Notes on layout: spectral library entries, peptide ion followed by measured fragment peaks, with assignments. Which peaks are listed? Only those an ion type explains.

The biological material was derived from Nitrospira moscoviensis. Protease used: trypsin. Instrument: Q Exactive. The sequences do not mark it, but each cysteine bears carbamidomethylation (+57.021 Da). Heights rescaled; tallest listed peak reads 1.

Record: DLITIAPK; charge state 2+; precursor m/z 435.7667
picco 70.07 int. 0.356 (imm. P)
picco 74.06 int. 0.046 (imm. T)
picco 84.08 int. 0.207 (imm. K-NH3)
picco 86.10 int. 1.000 (imm. L/I)
picco 88.04 int. 0.087 (a1)
picco 101.11 int. 0.038 (imm. K)
picco 129.10 int. 0.214 (y1-H2O)
picco 130.09 int. 0.116 (y1-NH3)
picco 147.11 int. 0.174 (y1)
picco 197.13 int. 0.079 (int(IT-H2O))
picco 201.12 int. 0.729 (a2)
picco 215.14 int. 0.073 (int(IT))
picco 226.15 int. 0.074 (y2-H2O)
picco 229.12 int. 0.166 (b2)
picco 244.16 int. 0.418 (y2)
picco 315.20 int. 0.127 (y3)
picco 529.33 int. 0.121 (y5)
picco 642.41 int. 0.103 (y6)
Est. probability: 0.99

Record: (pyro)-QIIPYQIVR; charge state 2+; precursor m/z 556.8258
picco 86.10 int. 1.000 (imm. L/I)
picco 175.12 int. 0.171 (y1)
picco 197.13 int. 0.088 (a2)
picco 233.13 int. 0.320 (int(PY-CO))
picco 261.12 int. 0.100 (int(PY))
picco 387.27 int. 0.083 (y3)
picco 388.22 int. 0.166 (y6++)
picco 389.18 int. 0.117 (int(PYQ))
picco 515.33 int. 0.265 (y4)
picco 678.38 int. 0.263 (y5)
picco 775.44 int. 0.493 (y6)
Est. probability: 0.99

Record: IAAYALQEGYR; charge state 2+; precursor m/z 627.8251
picco 101.07 int. 0.414 (imm. Q)
picco 112.09 int. 0.138 (imm. R-NH3)
picco 136.08 int. 0.909 (imm. Y)
picco 157.13 int. 0.700 (a2)
picco 158.09 int. 0.162 (y1-NH3)
picco 175.12 int. 0.672 (y1)
picco 185.13 int. 1.000 (b2)
picco 256.16 int. 0.514 (b3)
picco 306.14 int. 0.322 (int(AAY))
picco 395.20 int. 0.282 (y3)
picco 652.30 int. 0.278 (y5)
picco 765.38 int. 0.379 (y6)
picco 836.42 int. 0.480 (y7)
picco 999.46 int. 0.173 (y8)
picco 1070.51 int. 0.409 (y9)
Est. probability: 0.99

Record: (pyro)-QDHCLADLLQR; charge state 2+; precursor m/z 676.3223
picco 101.07 int. 0.074 (imm. Q)
picco 110.07 int. 0.975 (imm. H)
picco 112.09 int. 0.093 (imm. R-NH3)
picco 133.04 int. 0.076 (imm. C(cam))
picco 158.09 int. 0.101 (y1-NH3)
picco 175.12 int. 0.656 (y1)
picco 286.15 int. 0.109 (y2-NH3)
picco 300.15 int. 0.089 (int(LAD))
picco 303.18 int. 0.200 (y2)
picco 336.13 int. 0.389 (a3)
picco 346.11 int. 0.081 (b3-H2O)
picco 364.12 int. 1.000 (b3)
picco 416.26 int. 0.169 (y3)
picco 496.16 int. 0.423 (a4)
picco 524.15 int. 0.595 (b4)
picco 529.35 int. 0.658 (y4)
picco 563.29 int. 0.098 (y9++)
picco 637.23 int. 0.133 (b5)
picco 644.37 int. 0.238 (y5)
picco 708.27 int. 0.088 (b6)
picco 715.41 int. 0.649 (y6)
picco 828.49 int. 0.476 (y7)
picco 988.52 int. 0.678 (y8)
Est. probability: 0.99